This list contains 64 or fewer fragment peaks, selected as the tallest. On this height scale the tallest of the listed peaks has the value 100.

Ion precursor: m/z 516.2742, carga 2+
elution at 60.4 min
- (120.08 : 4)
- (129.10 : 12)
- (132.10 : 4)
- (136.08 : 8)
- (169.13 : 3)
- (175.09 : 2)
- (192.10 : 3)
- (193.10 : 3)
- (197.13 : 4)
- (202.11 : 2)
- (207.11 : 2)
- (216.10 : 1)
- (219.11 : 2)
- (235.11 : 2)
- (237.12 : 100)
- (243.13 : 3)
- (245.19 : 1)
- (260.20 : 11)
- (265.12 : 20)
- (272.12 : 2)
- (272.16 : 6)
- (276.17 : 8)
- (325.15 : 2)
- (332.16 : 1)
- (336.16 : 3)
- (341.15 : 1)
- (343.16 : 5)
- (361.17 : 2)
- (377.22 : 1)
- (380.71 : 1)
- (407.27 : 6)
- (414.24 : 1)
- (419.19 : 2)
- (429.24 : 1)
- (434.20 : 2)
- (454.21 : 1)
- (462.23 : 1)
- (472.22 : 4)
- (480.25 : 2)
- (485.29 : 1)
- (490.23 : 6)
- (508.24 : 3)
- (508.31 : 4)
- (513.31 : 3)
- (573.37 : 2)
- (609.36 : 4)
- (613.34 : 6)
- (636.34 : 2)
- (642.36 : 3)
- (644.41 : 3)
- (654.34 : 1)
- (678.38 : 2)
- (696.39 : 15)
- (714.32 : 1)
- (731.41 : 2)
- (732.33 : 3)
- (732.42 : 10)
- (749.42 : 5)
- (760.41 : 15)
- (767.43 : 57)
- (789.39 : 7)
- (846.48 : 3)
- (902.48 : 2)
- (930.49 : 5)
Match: TYASTTFKL - 99%
Mods: none | Formula: C48H74N10O15 | Precursor mass error: +0.3 ppm | Share of listed intensity explained: 65% | Backbone bonds with an ion: 8 of 8 | Protein's organism: Homo sapiens
Marked peaks:
- (120.08 : 4) = F immonium
- (129.10 : 12) = ?
- (132.10 : 4) = y(1)
- (136.08 : 8) = Y immonium
- (169.13 : 3) = ?
- (175.09 : 2) = ?
- (192.10 : 3) = ?
- (193.10 : 3) = ?
- (197.13 : 4) = ?
- (202.11 : 2) = ?
- (207.11 : 2) = internal-YA-CO
- (216.10 : 1) = ?
- (219.11 : 2) = ?
- (235.11 : 2) = internal-YA
- (237.12 : 100) = a(2)
- (243.13 : 3) = ?
- (245.19 : 1) = ?
- (260.20 : 11) = y(2)
- (265.12 : 20) = b(2)
- (272.12 : 2) = ?
- (272.16 : 6) = ?
- (276.17 : 8) = internal-FK
- (325.15 : 2) = ?
- (332.16 : 1) = ?
- (336.16 : 3) = b(3)
- (341.15 : 1) = ?
- (343.16 : 5) = ?
- (361.17 : 2) = internal-ASTT
- (377.22 : 1) = internal-TFK
- (380.71 : 1) = ?
- (407.27 : 6) = y(3)
- (414.24 : 1) = ?
- (419.19 : 2) = ?
- (429.24 : 1) = ?
- (434.20 : 2) = ?
- (454.21 : 1) = ?
- (462.23 : 1) = ?
- (472.22 : 4) = ?
- (480.25 : 2) = ?
- (485.29 : 1) = ?
- (490.23 : 6) = ?
- (508.24 : 3) = ?
- (508.31 : 4) = y(4)
- (513.31 : 3) = ?
- (573.37 : 2) = ?
- (609.36 : 4) = y(5)
- (613.34 : 6) = ?
- (636.34 : 2) = ?
- (642.36 : 3) = ?
- (644.41 : 3) = ?
- (654.34 : 1) = ?
- (678.38 : 2) = y(6)-H2O
- (696.39 : 15) = y(6)
- (714.32 : 1) = ?
- (731.41 : 2) = ?
- (732.33 : 3) = ?
- (732.42 : 10) = ?
- (749.42 : 5) = y(7)-H2O
- (760.41 : 15) = ?
- (767.43 : 57) = y(7)
- (789.39 : 7) = ?
- (846.48 : 3) = ?
- (902.48 : 2) = ?
- (930.49 : 5) = y(8)

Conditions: The sample was obtained from Homo sapiens. Conditions of this sample: extract: HLA-I bound peptides (immunoprecipitation). The peptides under study were measured in the absence of a protease digestion step. MS/MS on Orbitrap Fusion Lumos, fragmentation by HCD.